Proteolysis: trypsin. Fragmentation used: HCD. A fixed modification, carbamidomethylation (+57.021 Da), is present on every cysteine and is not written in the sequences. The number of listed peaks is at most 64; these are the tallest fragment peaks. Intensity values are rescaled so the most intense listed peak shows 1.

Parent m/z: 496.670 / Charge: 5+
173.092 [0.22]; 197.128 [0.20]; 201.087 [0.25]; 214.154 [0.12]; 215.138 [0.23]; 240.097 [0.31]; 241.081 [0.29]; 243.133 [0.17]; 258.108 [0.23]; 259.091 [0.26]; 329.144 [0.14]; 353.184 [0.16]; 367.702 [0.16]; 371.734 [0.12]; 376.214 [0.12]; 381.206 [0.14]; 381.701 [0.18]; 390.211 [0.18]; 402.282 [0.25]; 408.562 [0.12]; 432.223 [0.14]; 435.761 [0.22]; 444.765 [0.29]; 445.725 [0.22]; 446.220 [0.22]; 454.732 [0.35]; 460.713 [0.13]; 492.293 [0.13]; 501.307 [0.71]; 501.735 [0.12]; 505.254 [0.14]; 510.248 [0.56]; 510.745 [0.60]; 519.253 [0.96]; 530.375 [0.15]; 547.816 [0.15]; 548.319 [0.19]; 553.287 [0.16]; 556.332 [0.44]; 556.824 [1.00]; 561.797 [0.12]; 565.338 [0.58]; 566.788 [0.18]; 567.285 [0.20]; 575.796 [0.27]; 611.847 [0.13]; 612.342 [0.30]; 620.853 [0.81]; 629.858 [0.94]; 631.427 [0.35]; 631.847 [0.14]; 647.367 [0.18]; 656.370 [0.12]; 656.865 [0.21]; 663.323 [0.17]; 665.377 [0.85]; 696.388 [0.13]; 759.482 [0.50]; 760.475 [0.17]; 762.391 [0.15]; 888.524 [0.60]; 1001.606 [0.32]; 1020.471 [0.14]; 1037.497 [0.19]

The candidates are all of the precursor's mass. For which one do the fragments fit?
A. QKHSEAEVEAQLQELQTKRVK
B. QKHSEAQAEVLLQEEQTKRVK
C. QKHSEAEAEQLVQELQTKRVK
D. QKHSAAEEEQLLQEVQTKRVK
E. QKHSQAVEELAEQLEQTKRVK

The peptide is QKHSQAVEELAEQLEQTKRVK (E). Matched b and y ion counts: 7 for A, 7 for B, 7 for C, 4 for D and 16 for E.

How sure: 99%
Assigned peaks: y9-NH3^2 556.824, b9^2 519.253, y10^2 629.858, y11^2 665.377, y10-H2O^2 620.853, y8^2 501.307, b9-NH3^2 510.745, y7 888.524, y9^2 565.338, b9-H2O^2 510.248, y6 759.482, y9-H2O^2 556.332, b8^2 454.732, y5 631.427, y8 1001.606, int(EQ-H2O) 240.097, y7^2 444.765, int(EE-H2O) 241.081, b10^2 575.796, int(EE) 259.091, int(AE) 201.087, y3 402.282, int(EL-CO) 215.138, int(EQ) 258.108, b8-NH3^2 446.220, b8-H2O^2 445.725, int(AE-CO) 173.092, y7-H2O^2 435.761, y11-NH3^2 656.865, b10-NH3^2 567.285, b9 1037.497, b7^2 390.211, b10-H2O^2 566.788, b7-NH3^2 381.701, int(EL) 243.133, b6-NH3 663.323, b7-NH3 762.391, y4 530.375, b7-H2O^2 381.206, int(AEQ) 329.144, b9-NH3 1020.471, y11-H2O^2 656.370, y6-NH3^2 371.734